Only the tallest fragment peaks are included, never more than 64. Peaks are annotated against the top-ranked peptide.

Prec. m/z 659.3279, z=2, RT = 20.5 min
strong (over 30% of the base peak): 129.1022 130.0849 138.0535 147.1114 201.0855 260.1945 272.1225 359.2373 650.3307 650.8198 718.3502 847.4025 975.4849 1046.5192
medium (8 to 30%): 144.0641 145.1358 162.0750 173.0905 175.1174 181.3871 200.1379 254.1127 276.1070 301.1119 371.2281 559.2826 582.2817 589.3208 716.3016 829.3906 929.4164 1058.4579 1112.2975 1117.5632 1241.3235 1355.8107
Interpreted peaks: y1+ +K = 147.1114 | y2+ +I = 260.1945 | y5+ +AEE = 589.3208 | y6+ +E = 718.3502 | y7+ +E = 847.4025 | y8+ +K = 975.4849 | y9+ +A = 1046.5192 | y10+ +A = 1117.5632 | y10++ = 559.2826 | b2+ +EA = 201.0855 | b3+ +A = 272.1225 | b9+ = 929.4164 | b10+ +E = 1058.4579 | y1-H2O+ = 129.1022 | y1-NH3+ = 130.0849 | y3-H2O+ = 371.2281 | y7-H2O+ = 829.3906 | b3-H2O+ = 254.1127 | b6-H2O+ = 582.2817 | a2+ = 173.0905 | prec-H2O++ = 650.3307 | prec-NH3++ = 650.8198 | int AK = 200.1379
Rank 1: EAAAKEEAEEIK
Match probability: 0.99
PTMs: none
Elemental formula: C55H92N14O23
Monoisotopic mass: 1316.6460 Da
Precursor mass error: -3.6 ppm
Matched intensity: 76%
Cleavages seen: 9 of 11
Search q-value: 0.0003
Neutral mass: 1316.641 Da
Order taken from the database: E1-A2, A8-E9

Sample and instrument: For digestion, trypsin was used. MS instrument: Q Exactive HF | fragmentation: HCD.